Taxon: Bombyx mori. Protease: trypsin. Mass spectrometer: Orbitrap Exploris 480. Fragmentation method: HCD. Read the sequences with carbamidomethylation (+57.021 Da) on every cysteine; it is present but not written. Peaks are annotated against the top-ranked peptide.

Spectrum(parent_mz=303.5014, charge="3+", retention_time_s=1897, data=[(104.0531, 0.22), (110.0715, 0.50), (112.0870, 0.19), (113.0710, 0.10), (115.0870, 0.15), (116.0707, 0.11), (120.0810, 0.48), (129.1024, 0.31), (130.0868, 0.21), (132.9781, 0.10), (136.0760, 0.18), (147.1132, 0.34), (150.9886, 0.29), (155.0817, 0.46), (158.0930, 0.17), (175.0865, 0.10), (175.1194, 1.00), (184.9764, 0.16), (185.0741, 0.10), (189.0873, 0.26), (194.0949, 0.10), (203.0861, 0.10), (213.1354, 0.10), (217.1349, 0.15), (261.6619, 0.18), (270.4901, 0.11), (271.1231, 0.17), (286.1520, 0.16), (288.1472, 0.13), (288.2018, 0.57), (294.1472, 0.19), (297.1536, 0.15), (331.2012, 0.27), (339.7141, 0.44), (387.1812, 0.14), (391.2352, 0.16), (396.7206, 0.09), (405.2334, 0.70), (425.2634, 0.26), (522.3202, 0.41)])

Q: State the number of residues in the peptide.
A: The peptide is 7 residues long.

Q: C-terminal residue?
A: It is arginine (R).

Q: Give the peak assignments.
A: imm(M) (104.0531), imm(H) (110.0715), imm(R-NH3) (112.0870), y1-NH3 (158.0930), y1 (175.1194), b3++ (194.0949), a2 (203.0861), y3++ (213.1354), y4++ (261.6619), y6+++ (270.4901), y2 (288.2018), y5-NH3++ (331.2012), y5++ (339.7141), b3 (387.1812), y6-NH3++ (396.7206), y6++ (405.2334), y3 (425.2634), y4 (522.3202)

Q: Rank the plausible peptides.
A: {"[Acetyl]-GMRPHLR": "high"}